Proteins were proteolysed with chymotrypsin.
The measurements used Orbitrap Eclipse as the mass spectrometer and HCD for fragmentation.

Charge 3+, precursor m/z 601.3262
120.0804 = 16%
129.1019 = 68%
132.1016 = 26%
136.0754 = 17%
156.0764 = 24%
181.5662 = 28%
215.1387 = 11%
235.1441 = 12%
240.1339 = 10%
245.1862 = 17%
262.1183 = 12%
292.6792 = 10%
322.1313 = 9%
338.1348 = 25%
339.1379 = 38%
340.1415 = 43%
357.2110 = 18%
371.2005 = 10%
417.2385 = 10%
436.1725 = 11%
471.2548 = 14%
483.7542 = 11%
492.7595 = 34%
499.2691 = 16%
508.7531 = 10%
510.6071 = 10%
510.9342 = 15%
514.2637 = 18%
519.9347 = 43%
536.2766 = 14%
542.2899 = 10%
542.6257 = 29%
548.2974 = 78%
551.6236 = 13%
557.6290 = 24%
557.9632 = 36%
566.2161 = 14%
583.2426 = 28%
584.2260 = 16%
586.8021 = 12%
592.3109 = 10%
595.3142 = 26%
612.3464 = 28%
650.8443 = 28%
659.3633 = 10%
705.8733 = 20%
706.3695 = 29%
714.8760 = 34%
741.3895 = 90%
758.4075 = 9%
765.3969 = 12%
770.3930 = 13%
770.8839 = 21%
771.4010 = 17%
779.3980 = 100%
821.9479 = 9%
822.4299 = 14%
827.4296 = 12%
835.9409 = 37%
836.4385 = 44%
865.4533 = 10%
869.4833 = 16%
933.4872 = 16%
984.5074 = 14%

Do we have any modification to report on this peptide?
Yes. Reportable: deamidation on N8.

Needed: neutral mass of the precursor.
1800.957 Da; that is (m/z − 1.00728) times 3.

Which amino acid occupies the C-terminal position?
L/I, that is, leucine or isoleucine.

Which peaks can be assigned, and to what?
779.3980 -> b13(2+), 741.3895 -> b6, 836.4385 -> y14-NH3(2+), 835.9409 -> b14(2+), 492.7595 -> b8(2+), 714.8760 -> b12(2+), 706.3695 -> b12-NH3(2+), 612.3464 -> b5, 650.8443 -> b11(2+), 132.1016 -> y1, 770.8839 -> b13-NH3(2+), 705.8733 -> b12-H2O(2+), 357.2110 -> y6-H2O(2+), 245.1862 -> y2, 869.4833 -> b7, 499.2691 -> b4, 933.4872 -> y8, 984.5074 -> b8, 536.2766 -> b9(2+), 770.3930 -> b13-H2O(2+), 586.8021 -> b10(2+), 827.4296 -> b14-NH3(2+), 483.7542 -> b8-H2O(2+), 371.2005 -> b6(2+)

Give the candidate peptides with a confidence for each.
  LDRNLEKN[+0.9840]STKQEIL, high

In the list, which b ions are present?
b4, b5, b6, b7, b8, b9, b10, b11, b12, b13 and b14.

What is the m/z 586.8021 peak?
m/z 586.8021 is b10(2+): the first 10 residues (LDRNLEKNST), charge 2+.

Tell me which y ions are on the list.
y1, y2 and y8.

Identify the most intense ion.
Peak m/z 779.3980 -> b13(2+): the first 13 residues (LDRNLEKNSTKQE), charge 2+.